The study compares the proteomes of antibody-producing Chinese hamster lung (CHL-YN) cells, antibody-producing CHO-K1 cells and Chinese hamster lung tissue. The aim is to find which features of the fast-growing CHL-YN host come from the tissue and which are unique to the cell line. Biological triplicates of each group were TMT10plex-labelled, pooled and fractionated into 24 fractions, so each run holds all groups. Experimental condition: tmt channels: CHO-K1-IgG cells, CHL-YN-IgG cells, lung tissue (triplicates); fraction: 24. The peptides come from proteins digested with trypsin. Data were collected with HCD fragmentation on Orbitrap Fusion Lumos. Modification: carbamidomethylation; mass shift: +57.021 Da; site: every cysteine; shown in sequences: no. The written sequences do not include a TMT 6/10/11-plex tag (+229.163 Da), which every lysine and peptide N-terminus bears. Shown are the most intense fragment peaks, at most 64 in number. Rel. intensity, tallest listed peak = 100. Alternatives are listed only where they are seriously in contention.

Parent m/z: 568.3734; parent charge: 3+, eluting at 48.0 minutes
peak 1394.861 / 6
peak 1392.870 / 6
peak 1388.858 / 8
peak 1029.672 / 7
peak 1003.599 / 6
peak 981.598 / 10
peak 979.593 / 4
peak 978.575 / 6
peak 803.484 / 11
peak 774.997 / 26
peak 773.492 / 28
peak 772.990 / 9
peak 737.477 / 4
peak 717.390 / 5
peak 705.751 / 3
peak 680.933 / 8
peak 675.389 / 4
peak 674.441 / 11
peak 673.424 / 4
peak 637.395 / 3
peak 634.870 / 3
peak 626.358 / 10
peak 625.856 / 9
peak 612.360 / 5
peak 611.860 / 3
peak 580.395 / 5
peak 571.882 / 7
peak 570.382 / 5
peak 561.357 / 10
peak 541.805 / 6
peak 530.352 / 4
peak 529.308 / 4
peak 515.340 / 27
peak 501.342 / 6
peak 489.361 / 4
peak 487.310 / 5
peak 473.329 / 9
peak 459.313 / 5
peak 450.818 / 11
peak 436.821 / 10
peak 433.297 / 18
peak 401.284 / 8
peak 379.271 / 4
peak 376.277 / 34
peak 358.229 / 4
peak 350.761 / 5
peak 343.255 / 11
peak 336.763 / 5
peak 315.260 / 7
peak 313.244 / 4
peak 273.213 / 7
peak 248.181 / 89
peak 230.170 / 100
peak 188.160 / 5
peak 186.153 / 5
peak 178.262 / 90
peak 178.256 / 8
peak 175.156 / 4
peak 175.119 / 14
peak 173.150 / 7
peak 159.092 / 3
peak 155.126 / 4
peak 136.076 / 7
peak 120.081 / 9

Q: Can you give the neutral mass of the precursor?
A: Using (m/z − 1.00728) × 3, the mass is 1702.098 Da.

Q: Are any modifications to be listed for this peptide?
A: Negative.

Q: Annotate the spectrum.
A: intact tag at 230.170, a1 at 315.260, b1 at 343.255, b2^2 at 350.761, y1 at 376.277, b3^2 at 401.284, y2 at 433.297, b4^2 at 450.818, b5^2 at 515.340, y3 at 561.357, b6^2 at 571.882, y4 at 674.441, y8^2 at 680.933, y5 at 803.484, y7 at 1003.599, b5 at 1029.672

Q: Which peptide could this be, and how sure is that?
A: IKTVELQGK (secure)

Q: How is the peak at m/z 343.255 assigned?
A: It is b1 at m/z 343.255: the first residue (I), charge 1+.

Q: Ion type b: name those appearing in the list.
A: b1, b2, b3, b4, b5 and b6.

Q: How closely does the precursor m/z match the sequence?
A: We calculate m/z 568.3727, so the error is +1.3 ppm.